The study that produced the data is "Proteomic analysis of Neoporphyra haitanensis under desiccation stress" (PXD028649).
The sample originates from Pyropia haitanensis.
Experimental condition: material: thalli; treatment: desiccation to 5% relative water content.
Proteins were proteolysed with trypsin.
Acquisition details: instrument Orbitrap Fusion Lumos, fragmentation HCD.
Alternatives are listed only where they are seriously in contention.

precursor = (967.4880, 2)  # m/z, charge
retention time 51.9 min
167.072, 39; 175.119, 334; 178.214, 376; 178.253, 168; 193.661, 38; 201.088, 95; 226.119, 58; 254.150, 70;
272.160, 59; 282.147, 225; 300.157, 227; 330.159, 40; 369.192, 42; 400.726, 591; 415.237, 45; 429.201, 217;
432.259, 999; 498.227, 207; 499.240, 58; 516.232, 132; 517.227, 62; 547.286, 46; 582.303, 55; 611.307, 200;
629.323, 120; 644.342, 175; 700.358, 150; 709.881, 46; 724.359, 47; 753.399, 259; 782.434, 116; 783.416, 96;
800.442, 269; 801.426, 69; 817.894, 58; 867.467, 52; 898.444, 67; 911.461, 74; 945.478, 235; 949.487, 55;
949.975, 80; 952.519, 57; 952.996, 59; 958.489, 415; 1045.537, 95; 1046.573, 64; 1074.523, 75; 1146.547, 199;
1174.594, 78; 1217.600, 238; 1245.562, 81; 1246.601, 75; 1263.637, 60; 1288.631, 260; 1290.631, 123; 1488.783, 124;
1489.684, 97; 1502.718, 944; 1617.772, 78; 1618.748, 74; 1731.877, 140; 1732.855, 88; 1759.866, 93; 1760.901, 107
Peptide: (+42.01)-ASVESLAATFDRPDGTVR
How sure: 0.99
Modifications: acetylation on the N-terminus
Calculated mass: 1932.9541 Da
Precursor mass error: +3.8 ppm
Matched intensity: 66%
Precursor neutral mass: 1932.961 Da
Annotated peaks: 175.119 y1 +R, 432.259 y4 +GTV, 547.286 y5 +D, 644.342 y6 +P, 800.442 y7 +R, 582.303 y10 2+ +TFD, 709.881 y13 2+ +LAA, 753.399 y14 2+ +S, 867.467 y16 2+ +VE, 201.088 b2 +(+42.01)-AS, 300.157 b3 +V, 429.201 b4 +E, 516.232 b5 +S, 629.323 b6 +L, 700.358 b7 +A, 1290.631 b12, 1502.718 b14 +PD, 1759.866 b17 +GTV, 415.237 y4-NH3, 782.434 y7-H2O, 783.416 y7-NH3, 898.444 y8-NH3, 1146.547 y10-NH3, 1217.600 y11-NH3, 1288.631 y12-NH3, 1617.772 y15-NH3, 282.147 b3-H2O, 498.227 b5-H2O, 611.307 b6-H2O, 272.160 a3, 958.489 prec-H2O 2+, 369.192 int DRP